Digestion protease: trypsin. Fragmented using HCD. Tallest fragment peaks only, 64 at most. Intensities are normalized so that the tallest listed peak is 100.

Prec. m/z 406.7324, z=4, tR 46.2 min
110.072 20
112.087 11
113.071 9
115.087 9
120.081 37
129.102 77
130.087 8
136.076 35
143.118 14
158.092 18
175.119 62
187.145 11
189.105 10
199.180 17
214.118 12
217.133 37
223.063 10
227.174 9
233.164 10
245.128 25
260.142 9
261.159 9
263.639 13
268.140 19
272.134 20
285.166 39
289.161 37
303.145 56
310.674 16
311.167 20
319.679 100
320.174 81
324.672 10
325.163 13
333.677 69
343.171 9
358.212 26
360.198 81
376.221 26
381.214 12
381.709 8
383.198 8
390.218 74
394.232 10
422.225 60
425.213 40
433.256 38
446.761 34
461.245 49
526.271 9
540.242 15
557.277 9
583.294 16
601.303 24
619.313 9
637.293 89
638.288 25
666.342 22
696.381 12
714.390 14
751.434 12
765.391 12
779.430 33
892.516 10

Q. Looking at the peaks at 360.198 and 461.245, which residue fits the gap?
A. A gap of 101.047 fits threonine (T), residue mass 101.048.

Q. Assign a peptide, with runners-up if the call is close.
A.
1. QRHPFLLLGTTANR (98%)

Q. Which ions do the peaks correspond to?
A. 110.072: Imm-H; 112.087: Imm-R-NH3; 120.081: Imm-F; 158.092: y1-NH3+; 175.119: y1+; 199.180: int LL-CO; 217.133: int PF-CO; 227.174: int LL; 233.164: int FL-CO; 245.128: int PF; 260.142: b4++; 261.159: int FL; 268.140: b2-NH3+; 272.134: y2-NH3+; 285.166: b2+; 289.161: y2+; 324.672: b5-H2O++; 325.163: b5-NH3++; 333.677: b5++; 343.171: y3-NH3+; 358.212: int PFL; 360.198: y3+; 381.214: b6-H2O++; 381.709: b6-NH3++; 390.218: b6++; 394.232: a3+; 422.225: b3+; 446.761: b7++; 461.245: y4+; 601.303: y6-H2O+; 619.313: y6+; 666.342: b5+; 714.390: y7-H2O+; 751.434: a6+; 779.430: b6+; 892.516: b7+

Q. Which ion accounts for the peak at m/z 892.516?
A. The annotation at m/z 892.516 is b7+, which stands for the first 7 residues (QRHPFLL), charge 1+.

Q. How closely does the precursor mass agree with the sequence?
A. Calculated m/z 406.7324 implies an error of 0.0 ppm.

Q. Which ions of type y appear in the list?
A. y1, y2, y3, y4 and y6.

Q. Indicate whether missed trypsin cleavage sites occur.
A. No cut occurred after R2, so the count is 1.